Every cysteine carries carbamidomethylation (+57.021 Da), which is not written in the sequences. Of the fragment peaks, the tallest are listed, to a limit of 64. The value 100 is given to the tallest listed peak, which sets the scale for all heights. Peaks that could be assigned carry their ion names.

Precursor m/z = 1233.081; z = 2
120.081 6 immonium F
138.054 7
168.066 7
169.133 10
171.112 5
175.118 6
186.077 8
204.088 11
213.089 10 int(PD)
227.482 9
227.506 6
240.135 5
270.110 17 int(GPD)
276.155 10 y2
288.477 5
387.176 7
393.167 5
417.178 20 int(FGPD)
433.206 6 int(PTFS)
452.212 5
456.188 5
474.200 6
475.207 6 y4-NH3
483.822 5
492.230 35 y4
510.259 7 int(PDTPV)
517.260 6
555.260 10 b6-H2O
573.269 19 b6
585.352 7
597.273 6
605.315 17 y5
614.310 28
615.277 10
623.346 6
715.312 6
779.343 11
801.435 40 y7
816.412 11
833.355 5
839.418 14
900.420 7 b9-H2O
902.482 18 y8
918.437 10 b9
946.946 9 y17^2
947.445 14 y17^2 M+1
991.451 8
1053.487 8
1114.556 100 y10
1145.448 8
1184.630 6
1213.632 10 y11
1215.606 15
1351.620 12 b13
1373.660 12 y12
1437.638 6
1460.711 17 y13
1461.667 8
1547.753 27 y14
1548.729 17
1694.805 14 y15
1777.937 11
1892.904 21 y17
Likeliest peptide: VGFGPDPTFSSCVPDTPVISEEK (almost certain, 99%)
Mods: only the fixed ones; Elemental formula: C109H165N25O38S; Calculated monoisotopic mass: 2464.1468 Da; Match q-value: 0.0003; Source protein: Latent-transforming growth factor beta-binding protein 1 (LTBP1, F1N444); Taxon: Bos taurus; Order not fixed by the main ion series: V1-D6, P7-T8, P14-D15, P17-V18, S20-E21, E22-K23

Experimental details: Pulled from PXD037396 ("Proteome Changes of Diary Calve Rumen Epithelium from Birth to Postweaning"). The sample was sourced from Bos taurus. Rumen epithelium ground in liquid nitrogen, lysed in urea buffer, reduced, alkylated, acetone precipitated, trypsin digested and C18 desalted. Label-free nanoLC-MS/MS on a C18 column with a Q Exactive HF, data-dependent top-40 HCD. Sample details: strain: Holstein; material: rumen epithelium. Proteolysis: trypsin. MS/MS on Q Exactive HF, fragmentation by HCD.